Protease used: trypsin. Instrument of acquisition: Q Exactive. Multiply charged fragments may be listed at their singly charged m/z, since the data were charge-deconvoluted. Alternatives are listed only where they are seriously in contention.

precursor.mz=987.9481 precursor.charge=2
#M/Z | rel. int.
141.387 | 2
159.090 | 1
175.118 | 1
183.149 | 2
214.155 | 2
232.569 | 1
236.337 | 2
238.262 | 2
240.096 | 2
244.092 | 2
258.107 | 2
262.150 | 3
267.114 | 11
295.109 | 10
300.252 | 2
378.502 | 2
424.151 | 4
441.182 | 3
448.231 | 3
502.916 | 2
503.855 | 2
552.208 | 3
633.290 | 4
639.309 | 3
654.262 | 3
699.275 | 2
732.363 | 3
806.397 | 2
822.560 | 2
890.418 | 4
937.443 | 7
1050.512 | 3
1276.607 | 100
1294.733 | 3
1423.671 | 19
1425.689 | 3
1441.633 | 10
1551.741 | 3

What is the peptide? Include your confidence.
1. MYEQFPELMNMLWSR, very high

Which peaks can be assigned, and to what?
- 159.090: immonium W
- 175.118: y1
- 240.096: int(EQ-H2O)
- 258.107: int(EQ)
- 262.150: y2
- 267.114: a2
- 295.109: b2
- 424.151: b3
- 448.231: y3
- 552.208: b4
- 699.275: b5
- 806.397: y6
- 937.443: y7
- 1050.512: y8
- 1276.607: y10
- 1423.671: y11
- 1551.741: y12

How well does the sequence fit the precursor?
Theoretical m/z = 987.9492, thus error = -1.1 ppm.